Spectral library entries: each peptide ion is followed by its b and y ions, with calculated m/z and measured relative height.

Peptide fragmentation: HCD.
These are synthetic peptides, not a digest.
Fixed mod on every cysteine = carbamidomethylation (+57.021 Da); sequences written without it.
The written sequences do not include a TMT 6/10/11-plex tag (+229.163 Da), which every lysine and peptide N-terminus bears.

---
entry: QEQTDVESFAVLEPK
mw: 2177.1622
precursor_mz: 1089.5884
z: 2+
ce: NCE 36
mz_values: [358.229, 376.276, 473.328, 487.271, 602.371, 615.330, 715.455, 814.524, 831.405, 885.561, 930.473, 1032.629, 1059.516, 1119.661, 1146.548, 1248.704, 1293.616, 1364.653, 1463.722, 1576.806]
intensity_values: [140, 110, 999, 140, 110, 110, 90, 40, 310, 30, 90, 10, 90, 20, 60, 10, 40, 70, 40, 20]
label: ["b1", "y1", "y2", "b2", "y3", "b3", "y4", "y5", "b5", "y6", "b6", "y7", "b7", "y8", "b8", "y9", "b9", "b10", "b11", "b12"]

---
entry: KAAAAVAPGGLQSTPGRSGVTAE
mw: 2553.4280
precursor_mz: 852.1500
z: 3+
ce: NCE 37
mz_values: [148.060, 219.098, 294.218, 320.145, 329.736, 365.255, 400.773, 436.292, 437.225, 485.826, 521.345, 569.871, 587.428, 598.382, 626.893, 658.465, 683.435, 729.502, 747.464, 757.384, 776.390, 792.902, 800.539, 871.577, 873.442, 970.645, 974.490, 1041.682, 1061.522, 1189.581, 1302.665, 1359.686, 1416.708, 1513.760, 1584.798]
intensity_values: [40, 40, 10, 20, 20, 100, 290, 999, 10, 849, 729, 10, 50, 50, 100, 30, 30, 40, 20, 50, 10, 10, 90, 190, 220, 190, 60, 210, 140, 80, 20, 30, 40, 130, 20]
label: ["y1", "y2", "b1(2+)", "y3", "b2(2+)", "b3(2+)", "b4(2+)", "b5(2+)", "y9(2+)", "b6(2+)", "b7(2+)", "b8(2+)", "b1", "b9(2+)", "b10(2+)", "b2", "b11(2+)", "b3", "b12(2+)", "y16(2+)", "y8", "y17(2+)", "b4", "b5", "y9", "b6", "y10", "b7", "y11", "y12", "y13", "y14", "y15", "y16", "y17"]

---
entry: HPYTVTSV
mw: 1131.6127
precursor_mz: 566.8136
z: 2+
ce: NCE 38
mz_values: [118.086, 205.118, 306.166, 364.700, 367.229, 405.234, 414.234, 464.282, 464.758, 508.274, 627.345, 728.393, 827.461, 928.509]
intensity_values: [70, 310, 60, 440, 999, 100, 50, 50, 20, 20, 220, 340, 110, 30]
label: ["y1", "y2", "y3", "b4(2+)", "b1", "y4", "b5(2+)", "b2", "b6(2+)", "b7(2+)", "b3", "b4", "b5", "b6"]

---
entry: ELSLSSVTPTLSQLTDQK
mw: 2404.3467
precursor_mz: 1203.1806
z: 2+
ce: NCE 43
mz_values: [359.213, 376.276, 472.297, 504.334, 559.329, 619.361, 672.413, 720.409, 759.445, 833.493, 846.477, 945.545, 1046.593, 1048.584, 1359.768, 1460.816]
intensity_values: [999, 350, 559, 719, 819, 140, 370, 200, 420, 100, 380, 170, 150, 90, 80, 40]
label: ["b1", "y1", "b2", "y2", "b3", "y3", "b4", "y4", "b5", "y5", "b6", "b7", "b8", "y7", "y10", "y11"]

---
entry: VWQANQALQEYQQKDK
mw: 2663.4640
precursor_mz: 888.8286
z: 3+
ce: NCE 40
mz_values: [329.239, 376.276, 424.784, 488.813, 491.303, 515.318, 552.843, 634.374, 643.377, 698.895, 714.414, 762.925, 828.457, 848.561, 854.985, 919.015, 956.515, 976.036, 976.619, 1011.555, 1027.552, 1104.678, 1140.636, 1168.624, 1267.741, 1396.784, 1524.842, 1637.926, 1708.963]
intensity_values: [999, 859, 40, 50, 220, 490, 40, 110, 709, 30, 410, 30, 370, 170, 30, 10, 320, 20, 140, 60, 330, 90, 130, 30, 120, 70, 50, 40, 20]
label: ["b1", "y1", "y3(2+)", "y4(2+)", "y2", "b2", "y5(2+)", "y6(2+)", "b3", "y7(2+)", "b4", "y8(2+)", "b5", "y3", "y10(2+)", "y11(2+)", "b6", "y12(2+)", "y4", "y13(2+)", "b7", "y5", "b8", "y15(2+)", "y6", "y7", "y8", "y9", "y10"]

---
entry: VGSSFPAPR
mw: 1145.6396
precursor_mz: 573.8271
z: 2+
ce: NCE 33
mz_values: [175.119, 272.172, 329.239, 343.209, 386.260, 440.262, 473.292, 560.324, 587.330, 674.362, 707.393, 761.394, 804.445, 818.416, 875.482]
intensity_values: [579, 421, 999, 53, 184, 368, 131, 394, 131, 79, 762, 79, 79, 683, 683]
label: ["y1", "y2", "b1", "y3", "b2", "y4", "b3", "b4", "y5", "y6", "b5", "y7", "b6", "y8", "b7"]

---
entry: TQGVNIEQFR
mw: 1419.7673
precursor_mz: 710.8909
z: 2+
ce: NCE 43
mz_values: [175.119, 322.187, 331.218, 450.246, 459.276, 516.298, 579.289, 615.366, 692.373, 729.409, 806.416, 842.493, 905.484, 962.505, 971.536, 1090.564, 1099.594]
intensity_values: [889, 210, 480, 529, 290, 639, 140, 440, 70, 999, 100, 180, 40, 150, 180, 110, 30]
label: ["y1", "y2", "b1", "y3", "b2", "b3", "y4", "b4", "y5", "b5", "y6", "b6", "y7", "y8", "b7", "y9", "b8"]

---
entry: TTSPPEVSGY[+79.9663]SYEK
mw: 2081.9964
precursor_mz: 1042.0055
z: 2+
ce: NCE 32
mz_values: [331.218, 376.276, 432.266, 505.318, 519.298, 616.350, 668.382, 734.334, 755.414, 782.860, 826.376, 842.446, 941.514, 998.443, 1028.546, 1055.465, 1085.568, 1142.497, 1241.565, 1328.597, 1370.608, 1467.661, 1564.713, 1578.693, 1651.745, 1707.735, 1752.793]
intensity_values: [260, 390, 350, 140, 999, 30, 90, 30, 100, 460, 10, 170, 150, 20, 60, 110, 20, 180, 90, 30, 30, 130, 300, 20, 50, 40, 30]
label: ["b1", "y1", "b2", "y2", "b3", "b4", "y3", "y10(2+)", "y4", "y11(2+)", "y12(2+)", "b6", "b7", "y5", "b8", "y6", "b9", "y7", "y8", "b10", "y9", "y10", "y11", "b12", "y12", "b13", "y13"]

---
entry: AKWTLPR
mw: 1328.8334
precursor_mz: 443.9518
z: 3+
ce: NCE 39
mz_values: [175.119, 272.172, 301.207, 329.736, 385.256, 422.776, 473.300, 486.303, 515.324, 529.842, 672.383, 945.592]
intensity_values: [395, 229, 83, 187, 83, 270, 999, 104, 125, 333, 104, 21]
label: ["y1", "y2", "b1", "b2(2+)", "y3", "b3(2+)", "b4(2+)", "y4", "y6(2+)", "b5(2+)", "y5", "b4"]

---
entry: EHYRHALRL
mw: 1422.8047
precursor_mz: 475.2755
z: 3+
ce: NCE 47
mz_values: [132.102, 288.203, 305.195, 401.287, 408.222, 472.324, 476.751, 496.272, 512.270, 609.383, 659.335, 815.436, 952.495]
intensity_values: [50, 300, 25, 100, 300, 325, 350, 999, 125, 275, 150, 50, 50]
label: ["y1", "y2", "y5(2+)", "y3", "b4(2+)", "y4", "b5(2+)", "b2", "b6(2+)", "y5", "b3", "b4", "b5"]